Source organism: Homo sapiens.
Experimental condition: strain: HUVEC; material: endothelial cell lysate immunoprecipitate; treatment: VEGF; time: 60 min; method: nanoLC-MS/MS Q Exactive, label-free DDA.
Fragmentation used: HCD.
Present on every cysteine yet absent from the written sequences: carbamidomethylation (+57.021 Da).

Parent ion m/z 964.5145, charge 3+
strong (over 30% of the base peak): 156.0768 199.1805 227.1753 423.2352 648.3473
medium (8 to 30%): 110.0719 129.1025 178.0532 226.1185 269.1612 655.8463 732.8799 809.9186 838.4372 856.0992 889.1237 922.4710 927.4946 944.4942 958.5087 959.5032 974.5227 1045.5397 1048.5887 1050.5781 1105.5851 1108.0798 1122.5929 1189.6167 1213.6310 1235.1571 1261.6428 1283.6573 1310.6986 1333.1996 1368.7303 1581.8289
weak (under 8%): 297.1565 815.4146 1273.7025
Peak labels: 156.0768 y1+; 269.1612 y2+; 423.2352 y4+; 648.3473 y6+; 944.4942 y9+; 1045.5397 y10+; 1213.6310 y12+; 1310.6986 y13+; 655.8463 y13++; 732.8799 y15++; 809.9186 y17++; 838.4372 y18++; 922.4710 y20++; 1050.5781 y22++; 1108.0798 y23++; 1189.6167 y24++; 856.0992 y26+++; 1333.1996 y27++; 889.1237 y27+++; 227.1753 b2+; 1048.5887 b9+; 1273.7025 b12+; 1581.8289 b16+; 974.5227 b20++; 1122.5929 b23++; 1235.1571 b25++; 1283.6573 b26++; 1368.7303 b28++; 199.1805 a2+; 958.5087 prec-H2O+++; 226.1185 int. QP; 297.1565 int. PAQ; 110.0719 H immonium
Candidate: ILVGMYDKKPAGPGPGPPATPAQPQPGLH (prob. 0.99)
PTMs: none | Theoretical neutral mass: 2890.5164 Da | Mass error: +1.8 ppm | Explained intensity: 87% | Species: Homo sapiens | Order not shown by the fragments: G4-M5, P10-A11, P13-G14, P15-G16, P18-A19, P21-Q23, P24-Q25